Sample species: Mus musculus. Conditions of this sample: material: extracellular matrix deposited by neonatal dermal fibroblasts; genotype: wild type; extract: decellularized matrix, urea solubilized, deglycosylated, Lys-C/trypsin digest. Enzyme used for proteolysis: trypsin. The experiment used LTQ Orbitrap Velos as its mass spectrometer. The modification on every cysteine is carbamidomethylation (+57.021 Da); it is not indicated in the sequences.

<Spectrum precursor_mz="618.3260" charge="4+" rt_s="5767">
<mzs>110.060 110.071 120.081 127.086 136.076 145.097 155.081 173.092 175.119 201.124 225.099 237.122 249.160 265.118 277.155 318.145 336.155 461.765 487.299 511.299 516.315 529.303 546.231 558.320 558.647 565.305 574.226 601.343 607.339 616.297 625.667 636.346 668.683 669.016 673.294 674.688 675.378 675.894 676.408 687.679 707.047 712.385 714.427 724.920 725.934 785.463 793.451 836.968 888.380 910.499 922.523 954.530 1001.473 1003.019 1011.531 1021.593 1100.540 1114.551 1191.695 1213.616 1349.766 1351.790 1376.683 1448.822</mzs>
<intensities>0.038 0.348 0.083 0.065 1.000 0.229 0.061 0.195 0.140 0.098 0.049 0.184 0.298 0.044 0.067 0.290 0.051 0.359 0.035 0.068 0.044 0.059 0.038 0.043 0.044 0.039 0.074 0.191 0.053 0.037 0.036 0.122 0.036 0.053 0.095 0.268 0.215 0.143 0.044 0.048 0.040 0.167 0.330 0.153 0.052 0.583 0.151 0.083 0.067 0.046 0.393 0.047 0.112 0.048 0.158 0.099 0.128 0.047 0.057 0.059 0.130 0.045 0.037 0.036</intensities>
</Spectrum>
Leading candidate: ATYLN[+0.9840]SFSHVGTGIVHAINNVVR - 95%
Formula: C110H172N32O33
Precursor mass error: -0.6 ppm
Explained intensity: 78%
Cleavages seen: 17 of 22
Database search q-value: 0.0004
Measured neutral mass: 2469.275 Da
Matched peaks: imm Y at 136.076 | y7 at 785.463 | y8 at 922.523 | y8++ at 461.765 | imm H at 110.071 | y6 at 714.427 | internal YL-CO at 249.160 | b3-H2O at 318.145 | y19+++ at 674.688 | a2 at 145.097 | b2 at 173.092 | y5 at 601.343 | internal TY-CO at 237.122 | y20+++ at 712.385 | y19++ at 1011.531 | y14++ at 724.920 | y15++ at 793.451 | y1 at 175.119 | y13 at 1349.766 | y18+++ at 636.346 | y9 at 1021.593 | y16++ at 836.968 | imm F at 120.081 | y9++ at 511.299 | internal YL at 277.155 | b2-H2O at 155.081 | y15+++ at 529.303 | y11 at 1191.695 | y17+++ at 607.339 | b3 at 336.155 | internal SH at 225.099 | y19-NH3++ at 1003.019 | y17++ at 910.499 | internal TY at 265.118 | y14 at 1448.822 | y4 at 487.299